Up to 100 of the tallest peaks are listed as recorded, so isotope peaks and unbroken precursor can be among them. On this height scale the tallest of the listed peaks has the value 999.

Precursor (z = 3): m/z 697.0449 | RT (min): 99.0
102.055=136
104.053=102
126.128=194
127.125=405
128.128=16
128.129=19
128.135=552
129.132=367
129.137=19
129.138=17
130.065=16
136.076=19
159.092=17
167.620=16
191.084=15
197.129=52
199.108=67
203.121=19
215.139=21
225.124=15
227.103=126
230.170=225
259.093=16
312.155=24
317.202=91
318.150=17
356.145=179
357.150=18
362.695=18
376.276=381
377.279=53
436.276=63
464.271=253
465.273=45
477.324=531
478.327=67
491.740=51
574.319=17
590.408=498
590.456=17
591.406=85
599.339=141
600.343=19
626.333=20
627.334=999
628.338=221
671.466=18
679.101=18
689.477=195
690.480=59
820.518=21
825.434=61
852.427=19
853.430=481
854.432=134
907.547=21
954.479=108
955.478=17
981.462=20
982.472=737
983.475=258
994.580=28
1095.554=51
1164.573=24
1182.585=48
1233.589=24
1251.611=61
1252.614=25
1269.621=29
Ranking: {"(tmt)-SFYPEEISSMVLTK(tmt)": "99%"}
PTMs: a TMT 6/10/11-plex tag on the N-terminus and a TMT 6/10/11-plex tag on K14
Chemical formula: C90[13C]8H155N17[15N]2O28S
Matched intensity: 96%
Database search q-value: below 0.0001
From protein: Heat shock cognate 71 kDa protein (hspa8, Q90473)
Organism: Danio rerio
Order not fixed by the main ion series: P4-E5
Peak assignments:
- y1, 376.276
- y2, 477.324
- y3, 590.408
- y4, 689.477
- y5, 820.518
- y6, 907.547
- y7, 994.580
- b1, 317.202
- b2, 464.271
- b3, 627.334
- b5, 853.430
- b6, 982.472
- b7, 1095.554
- b8, 1182.585
- b9, 1269.621
- y4-H2O, 671.466
- b8-H2O, 1164.573
- b9-H2O, 1251.611
- a2, 436.276
- a3, 599.339
- a5, 825.434
- a6, 954.479
- int LT-H2O, 197.129
- int PE-CO, 199.108
- int LT, 215.139
- int PE, 227.103
- int EE, 259.093
- int SMV, 318.150
- int PEE, 356.145
- Imm-E, 102.055
- Imm-M, 104.053
- Imm-Y, 136.076
- tag ion, 230.170
- tag reporter, 126.128
- tag reporter, 127.125
- tag reporter, 128.128
- tag reporter, 128.129
- tag reporter, 128.135
- tag reporter, 129.132
- tag reporter, 129.137
- tag reporter, 129.138
- int PEE isotope, 357.150
- y1 isotope, 377.279
- b2 isotope, 465.273
- y2 isotope, 478.327
- y3 isotope, 591.406
- a3 isotope, 600.343
- b3 isotope, 628.338
- y4 isotope, 690.480
- b5 isotope, 854.432
- a6 isotope, 955.478
- b6 isotope, 983.475
- b9-H2O isotope, 1252.614

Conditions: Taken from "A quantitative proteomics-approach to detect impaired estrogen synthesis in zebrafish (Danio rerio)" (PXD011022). Sample: Danio rerio. Recorded for this sample: material: testis; time: 21 days exposure. Protease used: trypsin. Tandem mass spectra were obtained on Q Exactive.